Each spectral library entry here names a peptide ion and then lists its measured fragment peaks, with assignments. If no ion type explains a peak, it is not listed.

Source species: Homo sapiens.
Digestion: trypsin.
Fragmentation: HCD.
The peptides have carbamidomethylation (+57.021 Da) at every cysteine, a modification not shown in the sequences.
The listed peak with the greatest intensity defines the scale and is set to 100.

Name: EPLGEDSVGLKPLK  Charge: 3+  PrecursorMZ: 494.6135
183.1489	7 internal PL-CO
187.0716	15 internal GE
199.1084	3 a2
209.0919	42 b2-H2O
211.1442	3 internal PL
217.0815	3 internal ED-CO
227.1028	2 b2
242.1854	3 y2-H2O
245.0763	7 internal ED
260.1962	6 y2
300.1548	8 internal LGE
302.0987	8 internal GED
322.1761	2 b3-H2O
339.2390	4 y3-H2O
357.2494	43 y3
377.7617	4 y7 2+
379.1994	4 b4-H2O
389.1279	7 internal GEDS
415.1836	3 internal LGED
421.2760	10 y8 2+
451.5978	4 y13 3+
467.3344	2 y4-H2O
478.7902	27 y9 2+
485.3460	15 y4
534.3110	10 y10-H2O 2+
543.3119	17 y10 2+
562.8173	20 y11-H2O 2+
571.8239	100 y11 2+
628.3654	28 y12 2+
655.4497	74 y6
754.5167	18 y7
841.5490	15 y8
956.5713	19 y9
1142.6320	8 y11
Estimated probability: 0.99

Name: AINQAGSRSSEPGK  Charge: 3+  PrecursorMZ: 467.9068
101.0706	2 Q immonium
129.1022	7 y1-H2O
130.0864	5 y1-NH3
147.1133	10 y1
157.1336	98 a2
185.1284	24 b2
204.1342	6 y2
228.1342	2 internal IN
243.1085	14 internal NQ
283.1770	5 y3-H2O
299.1722	3 b3
301.1871	49 y3
314.1462	4 internal NQA
452.7285	9 y9 2+
488.2471	22 y10 2+
543.2672	2 y11-H2O 2+
543.7637	9 y11-NH3 2+
552.2761	21 y11 2+
600.2881	2 y12-H2O 2+
600.7847	24 y12-NH3 2+
609.2970	100 y12 2+
657.3300	3 y13-NH3 2+
665.8374	5 y13 2+
904.4501	9 y9
975.4848	18 y10
Estimated probability: 0.99